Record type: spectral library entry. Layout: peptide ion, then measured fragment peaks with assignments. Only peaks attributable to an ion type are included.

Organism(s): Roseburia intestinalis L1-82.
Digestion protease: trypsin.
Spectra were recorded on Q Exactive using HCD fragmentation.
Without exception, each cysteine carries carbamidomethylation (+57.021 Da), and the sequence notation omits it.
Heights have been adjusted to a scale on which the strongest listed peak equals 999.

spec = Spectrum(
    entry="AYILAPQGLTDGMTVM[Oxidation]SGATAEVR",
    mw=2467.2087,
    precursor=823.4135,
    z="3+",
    msms={175.119: (326, "y1"), 201.123: (148, "int TV"), 207.113: (486, "a2"), 226.118: (477, "int PQ"), 227.175: (209, "int IL"), 235.108: (999, "b2"), 249.160: (217, "int YI-28"), 274.187: (422, "y2"), 277.154: (144, "int YI"), 283.140: (370, "int PQG"), 348.192: (917, "b3"), 396.224: (222, "int PQGL"), 403.229: (150, "y3"), 461.276: (266, "b4"), 474.267: (212, "y4"), 575.315: (223, "y5"), 612.298: (220, "int PQGLTD"), 703.374: (521, "y7"), 790.405: (869, "y8"), 873.443: (485, "y9-64"), 937.441: (563, "y9"), 1036.510: (193, "y10"), 1137.555: (165, "y11")}
)
P(correct): 0.99

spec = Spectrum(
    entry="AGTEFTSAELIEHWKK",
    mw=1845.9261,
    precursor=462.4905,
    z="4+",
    msms={129.102: (916, "y1-18"), 130.086: (570, "y1-17"), 147.113: (801, "y1"), 212.103: (620, "b3-18"), 243.133: (382, "y5(3+)"), 270.108: (534, "int GTE-18"), 275.207: (408, "y2"), 288.119: (987, "int GTE"), 341.145: (811, "b4-18"), 359.154: (390, "b4"), 380.192: (356, "int IEH"), 420.739: (396, "y6(2+)"), 477.282: (709, "y7(2+)"), 488.213: (514, "b5-18"), 532.798: (629, "y8-18(2+)"), 541.803: (504, "y8(2+)"), 577.322: (596, "y9(2+)"), 598.345: (676, "y4"), 620.837: (604, "y10(2+)"), 727.387: (999, "y5"), 840.471: (937, "y6"), 953.556: (541, "y7")}
)
P(correct): 0.99

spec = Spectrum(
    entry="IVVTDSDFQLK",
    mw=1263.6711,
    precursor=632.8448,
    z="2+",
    msms={101.071: (60, "imm. Q"), 120.081: (229, "imm. F"), 129.102: (297, "y1-18"), 130.086: (81, "y1-17"), 147.113: (122, "y1"), 171.149: (108, "int VV-28"), 173.128: (85, "int VT-28"), 185.165: (999, "a2"), 199.144: (57, "int VV"), 201.123: (107, "int VT"), 213.160: (698, "b2"), 217.082: (34, "int TD"), 260.196: (66, "y2"), 276.135: (48, "int FQ"), 312.228: (38, "b3"), 371.230: (39, "y3-17"), 388.256: (40, "y3"), 419.139: (38, "int TDSD"), 535.324: (86, "y4"), 737.382: (112, "y6"), 852.407: (171, "y7"), 953.457: (262, "y8"), 1052.525: (300, "y9")}
)
P(correct): 0.99

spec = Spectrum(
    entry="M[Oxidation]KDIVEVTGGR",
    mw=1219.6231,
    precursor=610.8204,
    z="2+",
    msms={86.097: (112, "imm. L/I"), 158.092: (79, "y1-17"), 175.119: (113, "y1"), 201.124: (75, "int VT"), 212.139: (560, "b2-64"), 229.118: (104, "int DI"), 276.137: (373, "b2"), 289.162: (132, "y3"), 327.166: (140, "b3-64"), 373.154: (77, "b3-18"), 390.209: (214, "y4"), 391.164: (461, "b3"), 476.255: (85, "a4"), 489.277: (298, "y5"), 504.248: (111, "b4"), 578.820: (169, "p-64(2+)"), 618.320: (682, "y6"), 717.388: (849, "y7"), 830.472: (577, "y8"), 945.499: (999, "y9"), 1073.597: (99, "y10")}
)
P(correct): 0.99

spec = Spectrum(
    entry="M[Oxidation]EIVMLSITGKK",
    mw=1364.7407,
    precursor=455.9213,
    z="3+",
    msms={102.055: (210, "imm. E"), 104.053: (449, "imm. M"), 129.102: (999, "y1-18"), 130.086: (140, "y1-17"), 147.113: (207, "y1"), 277.085: (199, "b2"), 287.171: (163, "int TGK"), 326.171: (115, "b3-64"), 332.228: (219, "y3"), 390.168: (332, "b3"), 425.237: (119, "b4-64"), 433.276: (549, "y4"), 489.237: (207, "b4"), 546.360: (183, "y5"), 556.279: (105, "b5-64"), 620.277: (101, "b5"), 633.392: (408, "y6"), 746.477: (193, "y7")}
)
P(correct): 0.99